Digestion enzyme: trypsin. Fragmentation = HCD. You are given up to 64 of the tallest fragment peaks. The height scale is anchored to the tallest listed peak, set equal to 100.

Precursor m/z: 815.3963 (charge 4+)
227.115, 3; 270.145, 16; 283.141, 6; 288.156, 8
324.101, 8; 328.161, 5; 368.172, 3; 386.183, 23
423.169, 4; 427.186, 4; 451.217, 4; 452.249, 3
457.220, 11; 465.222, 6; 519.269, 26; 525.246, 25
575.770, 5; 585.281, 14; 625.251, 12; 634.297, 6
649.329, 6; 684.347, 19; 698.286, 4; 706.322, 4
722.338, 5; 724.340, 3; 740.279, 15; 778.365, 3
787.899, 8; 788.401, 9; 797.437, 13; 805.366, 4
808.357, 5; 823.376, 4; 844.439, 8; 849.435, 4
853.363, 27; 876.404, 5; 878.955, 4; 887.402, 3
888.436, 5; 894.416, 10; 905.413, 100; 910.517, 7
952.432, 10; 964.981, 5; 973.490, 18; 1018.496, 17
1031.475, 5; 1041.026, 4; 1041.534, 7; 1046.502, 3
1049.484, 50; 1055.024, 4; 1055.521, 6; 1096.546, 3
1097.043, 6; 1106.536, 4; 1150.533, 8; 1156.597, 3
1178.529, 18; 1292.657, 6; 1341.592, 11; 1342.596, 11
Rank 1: TFHAQVIIMNHPGQISNGYTPVLDC[+57.0215]HTAH
Est. probability: 0.99
Other candidates: -
Error: +1.9 ppm | Bonds covered: 19 of 28 | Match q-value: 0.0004 | Specificity: one end was not made by the enzyme
Matched peaks:
mz,ion
227.115,y2 +AH
328.161,y3 +T
465.222,y4 +H
625.251,y5 +C[+57.0215]
740.279,y6 +D
853.363,y7 +L
427.186,y7++
952.432,y8 +V
1049.484,y9 +P
525.246,y9++
1150.533,y10 +T
575.770,y10++
386.183,b3 +TFH
457.220,b4 +A
585.281,b5 +Q
684.347,b6 +V
797.437,b7 +I
910.517,b8 +I
1292.657,b11 +MNH
787.899,b14++ +PGQ
844.439,b15++ +I
973.490,b18++ +SNG
649.329,b18+++
1055.024,b19++ +Y
1031.475,y9-H2O
368.172,b3-H2O
878.955,b16-H2O++
964.981,b18-NH3++
1046.502,b19-NH3++
1096.546,b20-H2O++
283.141,int(PGQ)
788.401,b14++ 13C
1055.521,b19++ 13C
1097.043,b20-H2O++ 13C